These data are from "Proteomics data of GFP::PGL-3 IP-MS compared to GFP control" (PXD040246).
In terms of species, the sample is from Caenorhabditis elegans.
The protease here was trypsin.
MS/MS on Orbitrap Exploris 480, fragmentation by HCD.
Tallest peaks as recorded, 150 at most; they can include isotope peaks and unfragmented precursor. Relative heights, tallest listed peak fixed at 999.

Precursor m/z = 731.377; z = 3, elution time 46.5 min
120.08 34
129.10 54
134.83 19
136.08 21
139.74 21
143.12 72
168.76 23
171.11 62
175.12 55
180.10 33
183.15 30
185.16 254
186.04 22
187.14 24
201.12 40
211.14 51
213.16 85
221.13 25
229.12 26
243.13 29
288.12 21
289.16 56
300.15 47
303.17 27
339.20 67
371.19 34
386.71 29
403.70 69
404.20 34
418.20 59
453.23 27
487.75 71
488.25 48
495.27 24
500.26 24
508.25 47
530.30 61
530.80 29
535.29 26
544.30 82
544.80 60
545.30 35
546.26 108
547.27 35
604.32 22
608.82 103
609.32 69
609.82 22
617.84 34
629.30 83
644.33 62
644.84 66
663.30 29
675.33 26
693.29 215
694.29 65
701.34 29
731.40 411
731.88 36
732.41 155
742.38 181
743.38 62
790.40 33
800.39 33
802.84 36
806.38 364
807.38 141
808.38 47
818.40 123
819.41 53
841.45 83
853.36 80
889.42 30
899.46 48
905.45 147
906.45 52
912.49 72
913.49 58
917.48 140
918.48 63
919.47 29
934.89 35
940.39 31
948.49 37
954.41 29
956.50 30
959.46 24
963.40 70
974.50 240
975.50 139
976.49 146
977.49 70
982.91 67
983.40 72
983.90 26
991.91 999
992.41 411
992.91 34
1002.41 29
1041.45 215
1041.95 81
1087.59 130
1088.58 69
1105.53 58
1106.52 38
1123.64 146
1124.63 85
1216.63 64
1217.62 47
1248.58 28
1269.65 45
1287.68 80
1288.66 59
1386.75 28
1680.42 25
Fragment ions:
175.12  y1 +R
289.16  y2 +N
418.20  y3 +E
546.26  y4 +Q
693.29  y5 +M(+15.99)
806.38  y6 +I
403.70  y6++
905.45  y7 +V
453.23  y7++
976.49  y8 +A
1105.53  y9 +E
243.13  b2 +EL
371.19  b3 +Q
508.25  b4 +H
818.40  b7 +PNV
917.48  b8 +V
974.50  b9 +G
487.75  b9++
1087.59  b10 +L
544.30  b10++
1216.63  b11 +E
608.82  b11++
1287.68  b12 +A
644.33  b12++
629.30  y5-CH4SO
742.38  y6-CH4SO
841.45  y7-CH4SO
912.49  y8-CH4SO
959.46  y8-NH3
800.39  b7-H2O
899.46  b8-H2O
956.50  b9-H2O
535.29  b10-H2O++
1269.65  b12-H2O
143.12  internal GL-CO
171.11  internal GL
185.16  internal VI-CO
213.16  internal VI
300.15  internal GLE
488.25  internal VIM(+15.99)Q
404.20  y6++ M+1
544.80  b10++ M+1
545.30  b10++ M+2
547.27  y4 M+1
609.32  b11++ M+1
609.82  b11++ M+2
644.84  b12++ M+1
694.29  y5 M+1
743.38  y6-CH4SO M+1
807.38  y6 M+1
808.38  y6 M+2
819.41  b7 M+1
906.45  y7 M+1
913.49  y8-CH4SO M+1
918.48  b8 M+1
975.50  b9 M+1
977.49  y8 M+1
Best candidate: ELQHPNVVGLEAVIM(+15.99)QENR
Estimated confidence: 99%
PTMs: oxidation on M15
Molecular formula: C93H154N28O31S
Calculated monoisotopic mass: 2191.1056 Da
Bond coverage: 15 of 18
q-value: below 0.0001
Source protein: Cyclin-dependent kinase 1 (cdk-1, P34556)
Location: 75-93
Precursor neutral mass: 2191.109 Da
Residues the ladder does not order: E1-L2, P5-V7